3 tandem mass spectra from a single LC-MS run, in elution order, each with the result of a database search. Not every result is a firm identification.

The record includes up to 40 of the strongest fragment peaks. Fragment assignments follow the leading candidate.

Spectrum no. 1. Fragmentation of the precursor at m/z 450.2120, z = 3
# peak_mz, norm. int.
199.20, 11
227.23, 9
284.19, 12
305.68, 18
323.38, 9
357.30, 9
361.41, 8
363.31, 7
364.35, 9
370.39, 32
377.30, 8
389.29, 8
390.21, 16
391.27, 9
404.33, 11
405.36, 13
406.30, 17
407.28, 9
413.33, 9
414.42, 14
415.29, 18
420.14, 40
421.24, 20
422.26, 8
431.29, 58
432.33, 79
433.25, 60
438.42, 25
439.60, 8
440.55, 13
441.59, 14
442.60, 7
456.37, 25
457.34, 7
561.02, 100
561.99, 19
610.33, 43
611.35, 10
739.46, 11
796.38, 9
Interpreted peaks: 610.33 [y4] | 796.38 [y6] | 561.02 [y9++] | 357.30 [b3] | 456.37 [b4] | 739.46 [b7] | 305.68 [b6++ or y4++] | 361.41 [b7-H2O++ or y5-H2O++] | 370.39 [y5++ or b7++] | 438.42 [y7-H2O++ or b4-H2O] | 611.35 [y4 isotope]
Interpretation: KVEVPGEC[Propionamide]C[Carbamidomethyl]EK, probability 0.75
Precursor neutral mass: 1347.614 Da

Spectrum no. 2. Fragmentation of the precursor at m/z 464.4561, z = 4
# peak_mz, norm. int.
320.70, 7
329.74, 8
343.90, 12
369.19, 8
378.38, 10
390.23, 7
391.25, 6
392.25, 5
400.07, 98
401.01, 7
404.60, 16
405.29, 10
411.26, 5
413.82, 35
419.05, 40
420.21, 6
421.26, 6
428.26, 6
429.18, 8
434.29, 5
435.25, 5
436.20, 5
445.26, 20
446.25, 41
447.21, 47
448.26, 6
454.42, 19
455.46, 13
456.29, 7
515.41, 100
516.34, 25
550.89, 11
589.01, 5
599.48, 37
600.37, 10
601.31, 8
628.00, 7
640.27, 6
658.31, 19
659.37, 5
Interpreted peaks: 515.41 [y8++] | 550.89 [y9++] | 599.48 [y10++] | 400.07 [y10+++] | 628.00 [y11++] | 419.05 [y11+++] | 658.31 [b6] | 329.74 [b6++] | 378.38 [b7++] | 413.82 [b8++] | 640.27 [b6-H2O] | 659.37 [b6 isotope]
Interpretation: ERDEAGPAPPC[Carbamidomethyl]MMHSR[Methyl], probability 0.30
Precursor neutral mass: 1853.795 Da

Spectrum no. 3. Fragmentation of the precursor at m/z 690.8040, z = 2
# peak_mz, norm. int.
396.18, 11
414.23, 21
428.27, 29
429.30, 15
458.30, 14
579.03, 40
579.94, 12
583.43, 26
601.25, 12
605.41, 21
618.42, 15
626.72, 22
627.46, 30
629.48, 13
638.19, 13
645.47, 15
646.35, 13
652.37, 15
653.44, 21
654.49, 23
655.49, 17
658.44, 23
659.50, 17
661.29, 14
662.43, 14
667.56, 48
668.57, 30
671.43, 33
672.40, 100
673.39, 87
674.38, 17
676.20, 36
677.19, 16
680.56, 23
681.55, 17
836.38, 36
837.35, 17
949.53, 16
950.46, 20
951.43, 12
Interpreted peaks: 458.30 [y3] | 605.41 [y4] | 676.20 [y5] | 836.38 [y6] | 949.53 [y7] | 583.43 [y9++] | 658.44 [y5-H2O] | 414.23 [b5-H2O] | 677.19 [y5 isotope] | 837.35 [y6 isotope]
Interpretation: GASTDIC[Carbamidomethyl]AFC[Propionamide]HK, probability 0.70
Precursor neutral mass: 1379.593 Da

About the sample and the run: Sample source (organism): Homo sapiens. Sample conditions: material: carotid atherosclerotic plaque tissue; clinical group: carotid atherosclerosis; method: SDS-PAGE in-gel tryptic digest, label-free LC-MS/MS; fraction: gel band 11. Cleaved with trypsin. For these spectra the fragmentation method was CID. The fragment scans are low resolution (about ±0.5 m/z).